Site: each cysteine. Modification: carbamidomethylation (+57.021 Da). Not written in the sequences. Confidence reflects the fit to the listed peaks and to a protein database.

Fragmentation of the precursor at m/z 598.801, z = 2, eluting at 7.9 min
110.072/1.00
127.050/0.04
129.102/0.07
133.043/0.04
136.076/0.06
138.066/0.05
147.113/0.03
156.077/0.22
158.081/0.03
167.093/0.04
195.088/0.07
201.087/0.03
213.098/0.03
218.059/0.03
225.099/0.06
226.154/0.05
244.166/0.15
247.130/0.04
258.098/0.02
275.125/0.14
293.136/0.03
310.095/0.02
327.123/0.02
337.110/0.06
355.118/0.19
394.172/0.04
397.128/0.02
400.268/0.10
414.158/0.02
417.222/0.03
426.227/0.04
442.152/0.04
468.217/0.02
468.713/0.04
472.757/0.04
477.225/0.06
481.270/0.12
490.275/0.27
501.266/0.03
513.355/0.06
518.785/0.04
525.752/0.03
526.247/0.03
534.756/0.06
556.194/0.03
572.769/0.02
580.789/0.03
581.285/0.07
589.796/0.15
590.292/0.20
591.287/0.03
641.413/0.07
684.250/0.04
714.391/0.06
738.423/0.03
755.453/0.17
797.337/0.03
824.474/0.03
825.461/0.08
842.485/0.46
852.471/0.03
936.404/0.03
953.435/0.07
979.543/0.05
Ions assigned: 147.113 is y1, 244.166 is y2, 400.268 is y3, 513.355 is y4, 641.413 is y5, 755.453 is y6, 842.485 is y7, 979.543 is y8, 490.275 is y8^2, 518.785 is y9^2, 218.059 is b2, 355.118 is b3, 442.152 is b4, 556.194 is b5, 684.250 is b6, 797.337 is b7, 953.435 is b8, 477.225 is b8^2, 525.752 is b9^2, 129.102 is y1-H2O, 226.154 is y2-H2O, 738.423 is y6-NH3, 824.474 is y7-H2O, 825.461 is y7-NH3, 481.270 is y8-H2O^2, 337.110 is b3-H2O, 936.404 is b8-NH3, 468.217 is b8-H2O^2, 468.713 is b8-NH3^2, 133.043 is a1, 327.123 is a3, 414.158 is a4, 589.796 is parent-H2O^2, 590.292 is parent-NH3^2, 167.093 is GH-CO internal, 195.088 is GH internal, 225.099 is HS internal, 110.072 is immonium H
Top hit: CGHSNQLRPK - very high
Elemental formula: C48H81N19O15S; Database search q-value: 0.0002; Source protein: Ubiquitin-ribosomal protein eL40z fusion protein (RPL40A, B9DHA6); Taxon: Arabidopsis thaliana

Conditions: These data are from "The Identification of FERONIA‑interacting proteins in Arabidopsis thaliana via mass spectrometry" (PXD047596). The sample originates from Arabidopsis thaliana. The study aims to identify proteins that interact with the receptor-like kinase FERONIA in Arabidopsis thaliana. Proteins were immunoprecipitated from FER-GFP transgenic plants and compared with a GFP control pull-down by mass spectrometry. The enzyme used for digestion was trypsin. Measured on Q Exactive HF-X (HCD).